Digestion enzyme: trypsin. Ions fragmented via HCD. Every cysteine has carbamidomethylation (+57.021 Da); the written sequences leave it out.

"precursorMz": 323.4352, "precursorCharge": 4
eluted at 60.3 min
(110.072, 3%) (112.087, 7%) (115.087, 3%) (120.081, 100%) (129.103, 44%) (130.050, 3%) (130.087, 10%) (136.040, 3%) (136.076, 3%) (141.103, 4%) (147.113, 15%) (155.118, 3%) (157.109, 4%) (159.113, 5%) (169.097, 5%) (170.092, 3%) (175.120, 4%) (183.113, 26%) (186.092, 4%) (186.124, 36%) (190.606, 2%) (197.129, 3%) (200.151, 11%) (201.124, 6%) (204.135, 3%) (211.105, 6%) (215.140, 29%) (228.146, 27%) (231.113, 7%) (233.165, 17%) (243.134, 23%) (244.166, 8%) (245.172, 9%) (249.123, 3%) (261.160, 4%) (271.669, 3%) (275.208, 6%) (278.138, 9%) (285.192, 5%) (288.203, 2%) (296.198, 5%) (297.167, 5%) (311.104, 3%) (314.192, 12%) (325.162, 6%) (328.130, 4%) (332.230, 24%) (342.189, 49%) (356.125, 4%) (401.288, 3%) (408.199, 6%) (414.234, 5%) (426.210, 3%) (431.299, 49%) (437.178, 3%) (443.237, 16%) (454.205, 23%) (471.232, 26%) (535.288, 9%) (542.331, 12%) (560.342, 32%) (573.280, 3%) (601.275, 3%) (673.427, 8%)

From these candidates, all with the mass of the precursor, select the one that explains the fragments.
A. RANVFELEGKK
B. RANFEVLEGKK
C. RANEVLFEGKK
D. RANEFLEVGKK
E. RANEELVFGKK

D, namely RANEFLEVGKK.

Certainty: 99%
Peak annotations:
  112.087 imm(R-NH3)
  120.081 imm(F)
  129.103 y1-H2O
  130.087 y1-NH3
  147.113 y1
  186.124 int. GK
  200.151 a2
  215.140 int. LE-CO
  228.146 b2
  233.165 int. FL-CO
  243.134 int. LE
  261.160 int. FL
  271.669 y5-H2O++
  275.208 y2
  285.192 int. VGK
  314.192 a3
  325.162 b3-NH3
  332.230 y3
  342.189 b3
  414.234 int. EVGK
  431.299 y4
  443.237 a4
  454.205 b4-NH3
  471.232 b4
  542.331 y5-H2O
  560.342 y5
  601.275 b5-NH3
  673.427 y6